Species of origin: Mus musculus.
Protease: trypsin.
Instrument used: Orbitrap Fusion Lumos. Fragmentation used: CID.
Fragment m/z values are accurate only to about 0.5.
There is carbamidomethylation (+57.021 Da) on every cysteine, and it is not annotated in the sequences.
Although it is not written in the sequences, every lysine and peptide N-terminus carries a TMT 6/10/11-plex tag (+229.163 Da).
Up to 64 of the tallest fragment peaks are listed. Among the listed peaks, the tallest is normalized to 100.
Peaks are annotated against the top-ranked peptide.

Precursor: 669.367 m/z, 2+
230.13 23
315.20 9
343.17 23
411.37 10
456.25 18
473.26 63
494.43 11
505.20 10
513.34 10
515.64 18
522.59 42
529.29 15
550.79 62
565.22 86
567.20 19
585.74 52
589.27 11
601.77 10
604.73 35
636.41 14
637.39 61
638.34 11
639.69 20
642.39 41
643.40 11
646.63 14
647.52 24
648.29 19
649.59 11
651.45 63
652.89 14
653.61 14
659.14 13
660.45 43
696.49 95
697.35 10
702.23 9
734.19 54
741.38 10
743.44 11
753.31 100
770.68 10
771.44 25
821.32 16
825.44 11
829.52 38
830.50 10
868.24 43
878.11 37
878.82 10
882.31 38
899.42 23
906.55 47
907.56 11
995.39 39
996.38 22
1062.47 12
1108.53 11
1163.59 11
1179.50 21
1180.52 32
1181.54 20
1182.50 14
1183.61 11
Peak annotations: 660.45 -> parent-H2O^2; 642.39 -> b4; 995.39 -> y8; 882.31 -> y7; 771.44 -> b5; 899.42 -> b6; 343.17 -> b1; 996.38 -> y8+i; 567.20 -> y4; 456.25 -> b2; 1062.47 -> b7; 825.44 -> y6; 643.40 -> b4+i; 1163.59 -> b8; 513.34 -> b3; 315.20 -> a1
Ranking: {"ILGEEQYTR": "99%"}
PTMs: only the fixed ones
Matched intensity: 21%
Backbone bonds with an ion: 8 of 8
Measured neutral mass: 1336.719 Da